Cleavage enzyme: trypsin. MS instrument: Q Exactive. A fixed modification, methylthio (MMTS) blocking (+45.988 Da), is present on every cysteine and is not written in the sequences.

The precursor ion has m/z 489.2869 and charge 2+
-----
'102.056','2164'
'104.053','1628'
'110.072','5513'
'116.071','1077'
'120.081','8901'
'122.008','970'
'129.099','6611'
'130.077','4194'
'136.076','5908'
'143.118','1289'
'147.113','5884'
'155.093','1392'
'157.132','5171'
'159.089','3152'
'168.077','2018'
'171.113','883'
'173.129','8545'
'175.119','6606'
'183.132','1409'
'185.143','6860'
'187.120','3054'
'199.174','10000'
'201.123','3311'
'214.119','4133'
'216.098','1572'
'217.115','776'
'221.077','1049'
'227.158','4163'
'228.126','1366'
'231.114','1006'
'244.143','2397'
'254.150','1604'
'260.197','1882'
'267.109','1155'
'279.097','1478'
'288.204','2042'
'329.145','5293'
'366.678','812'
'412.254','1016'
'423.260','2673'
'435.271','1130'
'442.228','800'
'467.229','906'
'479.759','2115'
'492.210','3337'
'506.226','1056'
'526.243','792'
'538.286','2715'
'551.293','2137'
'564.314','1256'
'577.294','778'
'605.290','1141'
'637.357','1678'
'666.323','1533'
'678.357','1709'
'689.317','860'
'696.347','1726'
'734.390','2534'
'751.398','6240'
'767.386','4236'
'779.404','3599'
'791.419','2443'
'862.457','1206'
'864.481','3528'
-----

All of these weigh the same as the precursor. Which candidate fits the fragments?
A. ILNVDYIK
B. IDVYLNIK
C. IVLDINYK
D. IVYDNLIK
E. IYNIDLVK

A

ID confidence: confident, 99%
Fragment annotation: 751.398 y6, 136.076 Y immonium, 147.113 y1, 864.481 y7, 538.286 y4, 423.260 y3, 260.197 y2, 637.357 y5